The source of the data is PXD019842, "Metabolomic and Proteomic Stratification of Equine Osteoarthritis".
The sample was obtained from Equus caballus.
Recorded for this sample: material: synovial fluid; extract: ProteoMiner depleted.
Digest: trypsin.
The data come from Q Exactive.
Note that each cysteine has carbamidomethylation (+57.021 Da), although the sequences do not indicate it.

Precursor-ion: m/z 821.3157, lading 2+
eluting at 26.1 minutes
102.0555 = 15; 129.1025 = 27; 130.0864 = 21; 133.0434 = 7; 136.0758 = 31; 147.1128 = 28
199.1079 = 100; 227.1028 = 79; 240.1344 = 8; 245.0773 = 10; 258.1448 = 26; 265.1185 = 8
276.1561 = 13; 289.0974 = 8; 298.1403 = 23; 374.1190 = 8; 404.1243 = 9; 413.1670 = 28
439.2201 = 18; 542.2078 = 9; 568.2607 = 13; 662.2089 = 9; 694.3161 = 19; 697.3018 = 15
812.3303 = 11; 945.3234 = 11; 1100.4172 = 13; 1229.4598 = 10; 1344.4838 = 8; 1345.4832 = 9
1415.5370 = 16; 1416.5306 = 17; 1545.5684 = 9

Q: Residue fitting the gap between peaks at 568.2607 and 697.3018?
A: Delta = 129.0411; match: glutamate (E) (residue mass 129.0426).

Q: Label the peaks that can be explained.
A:
mz,ion
147.1128,y1 +K
276.1561,y2 +E
439.2201,y3 +Y
568.2607,y4 +E
697.3018,y5 +E
812.3303,y6 +D
1100.4172,y8 +CQ
1229.4598,y9 +E
1344.4838,y10 +D
1415.5370,y11 +A
227.1028,b2 +PE
298.1403,b3 +A
413.1670,b4 +D
542.2078,b5 +E
945.3234,b8 +CQD
129.1025,y1-H2O
130.0864,y1-NH3
258.1448,y2-H2O
199.1079,a2
245.0773,internal-DE
289.0974,internal-CQ
374.1190,internal-DEE
404.1243,internal-CQD
102.0555,imm E
133.0434,imm C(cam)
136.0758,imm Y
1345.4832,y10 13C
1416.5306,y11 13C

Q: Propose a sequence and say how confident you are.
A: PEADECQDEEYEK [0.99]

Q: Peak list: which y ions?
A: y1, y2, y3, y4, y5, y6, y8, y9, y10 and y11.

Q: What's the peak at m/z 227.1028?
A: The peak at m/z 227.1028 belongs to b2, i.e. the first 2 residues (PE), charge 1+.

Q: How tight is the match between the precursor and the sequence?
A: By calculation the m/z is 821.3147, which means an error of +1.2 ppm.

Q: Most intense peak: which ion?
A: Ion: a2. m/z: 199.1079. Corresponds to the first 2 residues (PE), charge 1+, minus CO.